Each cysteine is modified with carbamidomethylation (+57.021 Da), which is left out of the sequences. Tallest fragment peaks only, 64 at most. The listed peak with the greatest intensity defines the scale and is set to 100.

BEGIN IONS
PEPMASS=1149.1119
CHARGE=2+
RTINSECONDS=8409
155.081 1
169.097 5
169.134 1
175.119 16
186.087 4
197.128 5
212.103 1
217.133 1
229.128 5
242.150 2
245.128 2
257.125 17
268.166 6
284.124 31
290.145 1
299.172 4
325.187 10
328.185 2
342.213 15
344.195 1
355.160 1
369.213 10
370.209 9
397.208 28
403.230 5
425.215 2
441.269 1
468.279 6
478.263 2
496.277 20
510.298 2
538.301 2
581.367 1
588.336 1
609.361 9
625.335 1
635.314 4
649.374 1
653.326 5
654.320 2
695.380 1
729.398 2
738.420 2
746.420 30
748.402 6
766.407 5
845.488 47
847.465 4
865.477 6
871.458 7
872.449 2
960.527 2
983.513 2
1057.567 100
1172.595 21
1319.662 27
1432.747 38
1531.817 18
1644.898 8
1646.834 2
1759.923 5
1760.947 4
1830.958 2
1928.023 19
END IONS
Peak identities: y_1 175.12 | y_2 290.15 | y_3 403.23 | y_6 746.42 | y_7 845.49 | y_9 1057.57 | y_10 1172.60 | y_11 1319.66 | y_12 1432.75 | y_13 1531.82 | y_14 1644.90 | y_15 1759.92 | y_16 1830.96 | y_17 1928.02 | b_3 242.15 | b_4 299.17 | b_5 370.21 | b_7 538.30 | b_8 653.33 | b_9 766.41 | b_10 865.48 | y_6-NH3 729.40 | y_15-H2O²⁺ 871.46 | b_8-H2O 635.31 | b_9-H2O 748.40 | b_10-H2O 847.47 | a_5 342.21 | a_8 625.34 | a_9 738.42 | internal-AP 169.10 | internal-VP-CO 169.13 | internal-GAG 186.09 | internal-VP 197.13 | internal-PF-CO 217.13 | internal-PF 245.13 | internal-GAGA 257.13 | internal-PAD 284.12 | internal-DLV 328.19 | internal-VPF 344.20 | internal-APAD 355.16 | internal-PADL 397.21 | internal-DLVL 441.27 | internal-PADLV 496.28 | internal-PADLVL 609.36
Putative peptide: LGAGAPADLVLFDPDVPFVLDR
Confidence: almost certain, 99%
Molecular formula: C107H165N25O31 | Monoisotopic mass: 2296.2103 Da | Precursor error: -0.5 ppm | Cleavages seen: 16 of 21 | Protein: Dihydroorotase, multifunctional complex type (SPO0284, Q5LX78) | Taxon: Ruegeria pomeroyi | Residues the ladder does not order: L1-A3, P14-D15, P17-V19

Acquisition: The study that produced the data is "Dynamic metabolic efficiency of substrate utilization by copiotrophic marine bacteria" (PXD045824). The study covers Alteromonas macleodii and Ruegeria pomeroyi DSS-3. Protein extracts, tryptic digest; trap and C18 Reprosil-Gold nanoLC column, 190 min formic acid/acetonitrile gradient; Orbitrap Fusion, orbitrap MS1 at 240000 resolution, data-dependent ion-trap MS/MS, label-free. Conditions of this sample: strain: DSS-3; material: cells; medium: acetate. Protease: trypsin. Tandem mass spectra were obtained on Orbitrap Fusion.